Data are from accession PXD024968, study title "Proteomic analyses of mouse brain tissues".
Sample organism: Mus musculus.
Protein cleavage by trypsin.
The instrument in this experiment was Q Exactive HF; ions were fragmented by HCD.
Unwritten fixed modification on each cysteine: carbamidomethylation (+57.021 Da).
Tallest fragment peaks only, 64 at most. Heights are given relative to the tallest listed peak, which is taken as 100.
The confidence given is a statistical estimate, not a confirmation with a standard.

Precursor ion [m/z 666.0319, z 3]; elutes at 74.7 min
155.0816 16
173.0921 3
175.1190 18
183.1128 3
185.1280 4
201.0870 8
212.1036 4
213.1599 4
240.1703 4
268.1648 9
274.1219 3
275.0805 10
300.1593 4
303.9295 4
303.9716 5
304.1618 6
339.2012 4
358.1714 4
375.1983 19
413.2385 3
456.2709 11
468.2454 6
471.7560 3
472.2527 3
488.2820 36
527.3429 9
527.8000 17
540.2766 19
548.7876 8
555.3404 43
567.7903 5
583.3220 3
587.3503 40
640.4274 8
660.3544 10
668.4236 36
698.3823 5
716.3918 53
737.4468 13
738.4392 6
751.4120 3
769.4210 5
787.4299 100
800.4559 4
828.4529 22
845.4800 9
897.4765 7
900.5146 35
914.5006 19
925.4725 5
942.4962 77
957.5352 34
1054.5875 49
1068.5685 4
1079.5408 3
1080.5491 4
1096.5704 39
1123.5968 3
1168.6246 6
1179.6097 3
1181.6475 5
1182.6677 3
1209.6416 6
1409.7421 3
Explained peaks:
175.12 y1 +R
304.16 y2 +E
375.20 y3 +A
488.28 y4 +I
587.35 y5 +V
716.39 y6 +E
787.43 y7 +A
900.51 y8 +L
957.54 y9 +G
1054.59 y10 +P
527.80 y10²⁺
1168.62 y11 +N
456.27 b3 +RWL
555.34 b4 +V
668.42 b5 +L
828.45 b6 +C
942.50 b7 +N
471.76 b7²⁺
1096.57 b9 +PG
548.79 b9²⁺
1409.74 b12 +LAE
358.17 y3-NH3
698.38 y6-H2O
769.42 y7-H2O
925.47 b7-NH3
1079.54 b9-NH3
540.28 b9-NH3²⁺
527.34 a4
640.43 a5
800.46 a6
914.50 a7
1068.57 a9
660.35 prec-NH3³⁺
155.08 PG internal
173.09 AE-CO internal
185.13 LA internal
201.09 AE internal
212.10 NP internal
213.16 LV internal
268.16 PGL internal
274.12 LC internal
275.08 CN internal
339.20 PGLA internal
413.24 LAEV internal
468.25 PGLAE internal
1080.55 b9-NH3+i
Leading candidate: RWLVLCNPGLAEVIAER (very strong)
Modifications: only the fixed ones; Monoisotopic mass: 1995.0724 Da; Precursor error: +0.7 ppm; Share of listed intensity explained: 90%; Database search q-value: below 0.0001; Source protein: Glycogen phosphorylase, muscle form (Pygm, Q9WUB3); Location: 491-507